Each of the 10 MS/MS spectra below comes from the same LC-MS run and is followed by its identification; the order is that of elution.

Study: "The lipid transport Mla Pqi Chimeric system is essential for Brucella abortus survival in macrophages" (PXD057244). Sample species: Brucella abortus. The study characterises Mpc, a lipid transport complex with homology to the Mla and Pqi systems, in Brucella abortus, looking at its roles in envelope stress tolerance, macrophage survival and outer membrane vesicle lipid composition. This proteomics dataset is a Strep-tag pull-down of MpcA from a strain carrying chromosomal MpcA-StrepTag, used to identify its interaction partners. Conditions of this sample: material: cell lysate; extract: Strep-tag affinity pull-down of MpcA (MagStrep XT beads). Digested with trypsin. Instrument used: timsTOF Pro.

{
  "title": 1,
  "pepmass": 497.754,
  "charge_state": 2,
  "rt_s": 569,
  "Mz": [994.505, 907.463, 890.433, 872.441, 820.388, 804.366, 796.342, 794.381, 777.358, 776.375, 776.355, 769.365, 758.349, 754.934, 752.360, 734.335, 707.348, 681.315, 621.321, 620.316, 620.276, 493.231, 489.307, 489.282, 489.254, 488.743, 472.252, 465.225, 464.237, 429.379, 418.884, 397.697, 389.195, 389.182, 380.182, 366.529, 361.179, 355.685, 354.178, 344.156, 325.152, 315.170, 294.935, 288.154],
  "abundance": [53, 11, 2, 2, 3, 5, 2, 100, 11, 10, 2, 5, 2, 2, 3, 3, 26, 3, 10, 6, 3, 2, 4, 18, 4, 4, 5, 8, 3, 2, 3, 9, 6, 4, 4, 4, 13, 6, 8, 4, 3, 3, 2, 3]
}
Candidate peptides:
1) SLSSMKGER - 0.99
Share of listed intensity explained: 57% | From protein: 6-phosphogluconate dehydrogenase, decarboxylating (gnd, Q579X5) | Residues: 290-298
Assignments: 794.38 (y7), 707.35 (y6), 361.18 (y3), 777.36 (y7-NH3), 907.46 (y8), 776.38 (y7-H2O), 397.70 (y7 2+), 354.18 (y6 2+), 620.32 (y5), 472.25 (y4-NH3), 344.16 (y3-NH3), 389.18 (y7-NH3 2+), 488.74 (precursor-H2O 2+), 288.15 (b3), 820.39 (b8), 890.43 (y8-NH3)

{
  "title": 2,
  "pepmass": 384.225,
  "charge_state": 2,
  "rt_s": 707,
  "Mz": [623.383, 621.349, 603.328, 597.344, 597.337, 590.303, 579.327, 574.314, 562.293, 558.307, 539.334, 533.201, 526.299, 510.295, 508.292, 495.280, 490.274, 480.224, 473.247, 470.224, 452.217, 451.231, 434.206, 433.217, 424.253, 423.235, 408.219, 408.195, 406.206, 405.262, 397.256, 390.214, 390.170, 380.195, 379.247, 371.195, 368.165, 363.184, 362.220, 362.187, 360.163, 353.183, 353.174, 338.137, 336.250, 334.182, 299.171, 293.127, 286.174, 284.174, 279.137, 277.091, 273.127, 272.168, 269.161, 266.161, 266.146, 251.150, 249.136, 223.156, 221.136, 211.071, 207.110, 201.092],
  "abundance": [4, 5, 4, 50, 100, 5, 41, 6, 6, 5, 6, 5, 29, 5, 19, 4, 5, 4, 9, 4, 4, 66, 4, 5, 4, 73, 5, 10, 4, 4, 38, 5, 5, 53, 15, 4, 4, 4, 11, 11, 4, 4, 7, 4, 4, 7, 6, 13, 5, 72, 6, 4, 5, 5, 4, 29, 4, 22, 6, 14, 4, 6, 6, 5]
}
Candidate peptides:
1) GIAELHK - 0.90
Share of listed intensity explained: 54% | From protein: Hypothetical transglycolase (BruAb1_1443, Q57C61) | Residues: 68-74
Assignments: 597.34 (y5), 284.17 (y2), 451.23 (AELH internal), 380.20 (ELH internal), 579.33 (y5-H2O), 397.26 (y3), 526.30 (y4), 266.16 (y2-H2O), 508.29 (y4-H2O), 379.25 (y3-H2O), 299.17 (y5 2+), 603.33 (b6-H2O), 371.20 (b4), 353.18 (b4-H2O)

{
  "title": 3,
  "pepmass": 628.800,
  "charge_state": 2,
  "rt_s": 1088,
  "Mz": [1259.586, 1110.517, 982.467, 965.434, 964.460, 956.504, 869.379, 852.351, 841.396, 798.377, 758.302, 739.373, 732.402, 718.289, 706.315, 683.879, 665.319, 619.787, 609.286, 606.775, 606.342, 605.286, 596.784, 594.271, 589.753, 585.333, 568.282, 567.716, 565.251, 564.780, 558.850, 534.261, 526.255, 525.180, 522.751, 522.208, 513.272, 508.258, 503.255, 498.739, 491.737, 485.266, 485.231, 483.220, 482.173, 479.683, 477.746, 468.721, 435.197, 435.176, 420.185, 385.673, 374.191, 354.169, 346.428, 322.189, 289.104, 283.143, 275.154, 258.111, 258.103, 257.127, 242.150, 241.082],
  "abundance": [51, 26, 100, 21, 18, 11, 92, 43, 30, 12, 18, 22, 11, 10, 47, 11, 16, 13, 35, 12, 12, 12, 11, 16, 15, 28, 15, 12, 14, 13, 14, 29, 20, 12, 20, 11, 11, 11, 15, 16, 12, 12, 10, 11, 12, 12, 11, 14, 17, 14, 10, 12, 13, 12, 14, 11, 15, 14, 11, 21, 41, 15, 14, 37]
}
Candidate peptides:
1) GADGKYNYIQQ - 0.99
Share of listed intensity explained: 40% | From protein: Leu/Ile/Val-binding protein homolog 1 (BruAb1_1767, Q57B99) | Residues: 361-371
Assignments: 982.47 (b9), 869.38 (b8), 706.32 (b7), 852.35 (b8-NH3), 534.26 (y4-NH3), 1110.52 (b10), 965.43 (b9-NH3), 258.11 (y2-NH3), 964.46 (b9-H2O), 435.20 (b8 2+), 498.74 (y8-NH3 2+), 665.32 (y5), 257.13 (y2-H2O), 564.78 (y9 2+), 619.79 (precursor-H2O 2+), 491.74 (b9 2+), 483.22 (b9-NH3 2+)

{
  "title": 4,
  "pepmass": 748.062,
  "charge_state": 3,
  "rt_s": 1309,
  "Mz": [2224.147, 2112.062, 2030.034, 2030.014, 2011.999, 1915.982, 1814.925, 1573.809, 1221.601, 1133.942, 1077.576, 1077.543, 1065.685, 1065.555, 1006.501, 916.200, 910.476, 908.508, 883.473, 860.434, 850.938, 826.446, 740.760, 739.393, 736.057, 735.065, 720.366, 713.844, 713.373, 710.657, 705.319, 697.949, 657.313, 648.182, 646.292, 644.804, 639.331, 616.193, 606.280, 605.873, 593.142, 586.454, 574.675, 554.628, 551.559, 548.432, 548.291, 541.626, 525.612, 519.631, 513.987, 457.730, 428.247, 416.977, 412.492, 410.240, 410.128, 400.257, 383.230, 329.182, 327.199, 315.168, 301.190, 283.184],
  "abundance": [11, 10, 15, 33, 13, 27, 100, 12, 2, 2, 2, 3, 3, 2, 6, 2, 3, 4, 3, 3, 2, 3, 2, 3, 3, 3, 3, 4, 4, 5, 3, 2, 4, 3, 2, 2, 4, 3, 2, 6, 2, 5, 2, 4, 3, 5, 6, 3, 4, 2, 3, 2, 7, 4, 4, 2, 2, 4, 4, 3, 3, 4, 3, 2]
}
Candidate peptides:
1) IVNTPGSPLTGQHGGIHNSVTR - 0.90
Share of listed intensity explained: 58% | From protein: nitrate reductase (quinone) (narG, Q577B4) | Residues: 1171-1192
Assignments: 1814.93 (y18), 2030.01 (y20), 1915.98 (y19), 2012.00 (y20-H2O), 1573.81 (y15), 2112.06 (y21-NH3), 428.25 (b4), 1006.50 (y20-H2O 2+), 713.37 (y6), 639.33 (y19 3+), 1077.54 (y10), 883.47 (y8), 826.45 (y7), 327.20 (b3), 410.24 (b4-H2O), 850.94 (y17-NH3 2+)

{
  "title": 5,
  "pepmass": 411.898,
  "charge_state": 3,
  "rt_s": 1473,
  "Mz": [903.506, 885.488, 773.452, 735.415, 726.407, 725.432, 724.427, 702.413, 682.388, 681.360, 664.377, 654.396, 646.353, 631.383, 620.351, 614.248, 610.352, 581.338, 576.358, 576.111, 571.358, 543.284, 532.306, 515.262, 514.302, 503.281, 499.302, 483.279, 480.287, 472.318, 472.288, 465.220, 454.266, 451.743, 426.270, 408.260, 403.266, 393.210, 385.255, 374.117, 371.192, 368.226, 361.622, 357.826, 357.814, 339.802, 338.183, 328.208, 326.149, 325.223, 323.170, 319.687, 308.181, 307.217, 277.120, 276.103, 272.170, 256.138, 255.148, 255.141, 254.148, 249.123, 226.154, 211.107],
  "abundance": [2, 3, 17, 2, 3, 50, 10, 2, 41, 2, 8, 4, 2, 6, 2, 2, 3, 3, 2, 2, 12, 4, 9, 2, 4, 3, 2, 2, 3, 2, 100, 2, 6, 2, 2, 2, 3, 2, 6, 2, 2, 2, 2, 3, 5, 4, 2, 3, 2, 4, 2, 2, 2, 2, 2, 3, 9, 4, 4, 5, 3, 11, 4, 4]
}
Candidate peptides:
1) AIFEAAVEAGKK - 0.90
Share of listed intensity explained: 12% | From protein: Pyruvate, phosphate dikinase (ppdK, Q57EM2) | Residues: 696-707
Assignments: 773.45 (y8), 532.31 (y5), 385.26 (y4-H2O), 631.38 (y6), 514.30 (y5-H2O), 403.27 (y4), 451.74 (y9 2+), 702.41 (y7)

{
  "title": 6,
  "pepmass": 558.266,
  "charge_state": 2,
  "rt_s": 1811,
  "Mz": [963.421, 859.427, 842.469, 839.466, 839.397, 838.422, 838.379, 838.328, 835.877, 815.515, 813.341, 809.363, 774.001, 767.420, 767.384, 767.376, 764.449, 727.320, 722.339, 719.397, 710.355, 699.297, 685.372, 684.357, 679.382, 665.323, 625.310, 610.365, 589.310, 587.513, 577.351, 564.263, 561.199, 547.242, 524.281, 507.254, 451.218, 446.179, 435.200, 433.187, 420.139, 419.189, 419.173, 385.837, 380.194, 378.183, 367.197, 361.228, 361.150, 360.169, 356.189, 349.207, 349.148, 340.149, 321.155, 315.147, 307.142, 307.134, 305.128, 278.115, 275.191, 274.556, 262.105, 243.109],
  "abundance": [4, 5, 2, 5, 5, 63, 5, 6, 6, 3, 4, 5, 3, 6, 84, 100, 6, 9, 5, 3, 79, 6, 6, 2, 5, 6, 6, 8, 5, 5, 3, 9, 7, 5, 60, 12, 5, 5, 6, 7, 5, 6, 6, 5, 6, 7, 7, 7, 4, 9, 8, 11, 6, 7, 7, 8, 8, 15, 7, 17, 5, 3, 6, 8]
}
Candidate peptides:
1) GGYAGWYSVR - 0.90
Share of listed intensity explained: 45% | From protein: Methionine--tRNA ligase (metG, Q57DD3) | Residues: 121-130
Assignments: 767.38 (y6), 710.36 (y5), 838.42 (y7), 524.28 (y4), 278.12 (b3), 507.25 (y4-NH3), 315.15 (AGW internal), 321.16 (a4), 349.15 (b4)

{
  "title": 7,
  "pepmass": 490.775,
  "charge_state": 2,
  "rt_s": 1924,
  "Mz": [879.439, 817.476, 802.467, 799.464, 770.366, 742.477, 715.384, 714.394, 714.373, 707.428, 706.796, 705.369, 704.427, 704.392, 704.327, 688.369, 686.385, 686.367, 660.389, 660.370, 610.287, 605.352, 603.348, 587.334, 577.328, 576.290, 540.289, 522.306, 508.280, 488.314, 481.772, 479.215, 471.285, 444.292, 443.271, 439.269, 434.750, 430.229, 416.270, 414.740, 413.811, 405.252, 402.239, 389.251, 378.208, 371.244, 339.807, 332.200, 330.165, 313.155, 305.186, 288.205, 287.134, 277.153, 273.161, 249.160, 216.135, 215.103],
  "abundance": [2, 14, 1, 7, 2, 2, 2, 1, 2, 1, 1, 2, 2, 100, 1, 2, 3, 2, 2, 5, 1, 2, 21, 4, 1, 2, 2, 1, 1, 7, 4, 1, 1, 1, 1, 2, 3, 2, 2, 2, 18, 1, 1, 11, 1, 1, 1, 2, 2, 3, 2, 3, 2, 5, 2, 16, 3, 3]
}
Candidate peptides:
1) YLTDVLTR - 0.99
Share of listed intensity explained: 68% | From protein: L-fuconate dehydratase (BruAb1_0240, Q57FD7) | Residues: 151-158
Assignments: 704.39 (y6), 603.35 (y5), 249.16 (a2), 817.48 (y7), 389.25 (y3), 488.31 (y4), 799.46 (y7-H2O), 277.15 (b2), 481.77 (precursor-H2O 2+), 215.10 (DV internal), 686.39 (y6-H2O), 705.37 (b6), 330.17 (LTD internal), 378.21 (b3), 371.24 (y3-H2O), 471.29 (y4-NH3)

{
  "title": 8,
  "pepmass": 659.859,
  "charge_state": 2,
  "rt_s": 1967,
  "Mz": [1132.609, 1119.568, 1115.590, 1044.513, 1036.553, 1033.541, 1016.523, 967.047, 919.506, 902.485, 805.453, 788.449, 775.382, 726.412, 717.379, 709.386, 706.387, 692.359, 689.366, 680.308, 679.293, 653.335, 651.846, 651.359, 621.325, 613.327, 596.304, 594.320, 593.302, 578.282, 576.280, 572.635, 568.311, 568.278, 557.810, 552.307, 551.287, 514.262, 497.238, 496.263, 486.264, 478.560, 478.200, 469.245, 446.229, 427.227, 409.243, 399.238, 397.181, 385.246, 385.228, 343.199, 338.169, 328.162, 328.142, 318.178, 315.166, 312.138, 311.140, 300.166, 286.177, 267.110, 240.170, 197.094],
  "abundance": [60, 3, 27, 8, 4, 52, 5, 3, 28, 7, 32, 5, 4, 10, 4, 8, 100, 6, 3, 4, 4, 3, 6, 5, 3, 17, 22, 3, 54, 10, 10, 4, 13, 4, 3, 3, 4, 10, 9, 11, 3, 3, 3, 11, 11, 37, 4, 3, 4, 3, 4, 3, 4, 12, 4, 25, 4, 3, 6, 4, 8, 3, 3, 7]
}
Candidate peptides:
1) SVVNNVLFQGNK - 0.99
Share of listed intensity explained: 75% | From protein: Outer membrane protein assembly factor BamA (bamA, Q57CY5) | Residues: 107-118
Assignments: 706.39 (y6), 1132.61 (y10), 593.30 (y5), 1033.54 (y9), 427.23 (VVNN internal), 805.45 (y7), 919.51 (y8), 1115.59 (y10-NH3), 318.18 (y3), 596.30 (b6-NH3), 613.33 (b6), 328.16 (VNN internal), 446.23 (y4), 514.26 (b5), 576.28 (y5-NH3), 726.41 (b7), 497.24 (b5-NH3), 709.39 (b7-NH3), 286.18 (b3), 902.49 (y8-NH3), 1016.52 (y9-NH3), 300.17 (y3-H2O), 689.37 (y6-NH3), 486.26 (a5)

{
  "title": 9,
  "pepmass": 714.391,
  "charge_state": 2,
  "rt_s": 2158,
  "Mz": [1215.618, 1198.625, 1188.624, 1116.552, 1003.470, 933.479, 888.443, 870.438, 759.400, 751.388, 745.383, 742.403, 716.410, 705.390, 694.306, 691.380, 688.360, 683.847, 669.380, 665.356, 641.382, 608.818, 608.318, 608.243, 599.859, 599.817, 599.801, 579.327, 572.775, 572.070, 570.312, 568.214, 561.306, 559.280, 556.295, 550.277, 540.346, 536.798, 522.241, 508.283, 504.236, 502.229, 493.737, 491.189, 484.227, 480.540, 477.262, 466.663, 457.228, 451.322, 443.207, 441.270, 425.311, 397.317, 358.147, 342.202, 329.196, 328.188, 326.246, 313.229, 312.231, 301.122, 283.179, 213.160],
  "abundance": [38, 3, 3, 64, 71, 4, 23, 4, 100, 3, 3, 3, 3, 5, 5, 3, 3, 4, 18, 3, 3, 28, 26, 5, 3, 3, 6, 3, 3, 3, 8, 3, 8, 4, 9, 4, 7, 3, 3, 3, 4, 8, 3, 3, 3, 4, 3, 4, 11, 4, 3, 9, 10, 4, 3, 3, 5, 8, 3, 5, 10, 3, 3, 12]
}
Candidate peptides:
1) VIVLDEPTSALDR - 0.99
Share of listed intensity explained: 76% | From protein: Nickel import system ATP-binding protein NikD (BruAb2_0688, Q577T9) | Residues: 443-455
Assignments: 759.40 (y7), 1003.47 (y9), 1116.55 (y10), 1215.62 (y11), 608.82 (y11 2+ iso1), 608.32 (y11 2+), 888.44 (y8), 669.38 (b6), 213.16 (b2), 457.23 (VLDE internal), 312.23 (b3), 425.31 (b4), 441.27 (IVLD internal), 328.19 (VLD internal), 502.23 (y9 2+), 561.31 (y5), 540.35 (b5), 599.80 (y11-NH3 2+), 705.39 (precursor-H2O 2+), 550.28 (y10-NH3 2+), 397.32 (a4), 870.44 (y8-H2O), 326.25 (IVL internal)

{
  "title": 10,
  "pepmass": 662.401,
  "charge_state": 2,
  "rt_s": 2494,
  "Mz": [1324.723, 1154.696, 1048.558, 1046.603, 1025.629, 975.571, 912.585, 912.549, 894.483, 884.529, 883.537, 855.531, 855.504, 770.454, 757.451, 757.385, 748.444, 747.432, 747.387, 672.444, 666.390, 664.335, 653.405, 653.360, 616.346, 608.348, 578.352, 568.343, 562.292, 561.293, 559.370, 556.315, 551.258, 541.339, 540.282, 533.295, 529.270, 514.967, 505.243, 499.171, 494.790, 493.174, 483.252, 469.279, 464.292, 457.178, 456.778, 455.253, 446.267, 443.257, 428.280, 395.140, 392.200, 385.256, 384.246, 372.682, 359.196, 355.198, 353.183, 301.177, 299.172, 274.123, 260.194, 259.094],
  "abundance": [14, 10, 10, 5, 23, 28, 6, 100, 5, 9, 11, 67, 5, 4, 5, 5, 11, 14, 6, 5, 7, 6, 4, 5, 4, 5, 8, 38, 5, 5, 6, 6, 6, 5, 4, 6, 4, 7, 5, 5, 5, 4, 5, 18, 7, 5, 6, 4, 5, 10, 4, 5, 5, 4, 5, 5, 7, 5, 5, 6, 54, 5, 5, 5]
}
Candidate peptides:
1) AVQLGPSINAILK - 0.90
Share of listed intensity explained: 52% | From protein: Chaperonin, 33 kDa (BruAb1_0329, Q57F55) | Residues: 44-56
Assignments: 912.55 (y9), 855.53 (y8), 299.17 (b3), 568.34 (y11-H2O 2+), 1025.63 (y10), 469.28 (b5), 748.44 (b8-H2O), 456.78 (y9 2+), 541.34 (y5-NH3), 653.36 (b7), 1046.60 (b11-H2O), 260.19 (y2), 483.25 (PSINA internal), 355.20 (LGPS internal), 653.41 (precursor-H2O 2+)